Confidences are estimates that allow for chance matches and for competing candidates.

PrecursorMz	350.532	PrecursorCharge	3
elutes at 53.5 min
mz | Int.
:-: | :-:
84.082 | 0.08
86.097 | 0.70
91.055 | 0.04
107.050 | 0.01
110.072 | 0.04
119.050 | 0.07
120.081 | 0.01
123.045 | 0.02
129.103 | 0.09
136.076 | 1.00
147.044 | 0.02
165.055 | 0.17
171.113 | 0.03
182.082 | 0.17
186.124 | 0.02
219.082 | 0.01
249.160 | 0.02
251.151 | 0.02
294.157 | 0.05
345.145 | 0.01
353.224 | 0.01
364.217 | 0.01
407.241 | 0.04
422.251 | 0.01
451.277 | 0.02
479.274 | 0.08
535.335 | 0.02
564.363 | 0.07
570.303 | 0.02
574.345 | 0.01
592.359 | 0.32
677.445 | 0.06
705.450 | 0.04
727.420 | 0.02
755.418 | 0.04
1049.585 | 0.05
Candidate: IGKGVHLYY
Match confidence: confident, 98%
Formula: C51H76N12O12
Monoisotopic mass: 1048.5706 Da
Share of listed intensity explained: 80%
Bonds covered: 4 of 8
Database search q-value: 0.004
Precursor neutral mass: 1048.574 Da
Peak annotations: y(1) (182.082), y(2) (345.145), b(2) (171.113), b(6) (592.359), b(7) (705.450), b(7)(2+) (353.224), b(6)-H2O (574.345), a(6) (564.363), a(7) (677.445), precursor (1049.585), int(GK) (186.124), int(HL) (251.151), int(GVH) (294.157), int(GVHL) (407.241), int(KGVH) (422.251), immonium K-NH3 (84.082), immonium L/I (86.097), immonium H (110.072), immonium Y (136.076)

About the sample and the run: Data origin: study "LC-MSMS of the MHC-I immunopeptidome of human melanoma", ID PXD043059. The origin of the sample is Homo sapiens. Sample details: extract: MHC class I immunoprecipitated peptides. Sample preparation did not include digestion with a protease. The experiment used orbitrap as its mass spectrometer.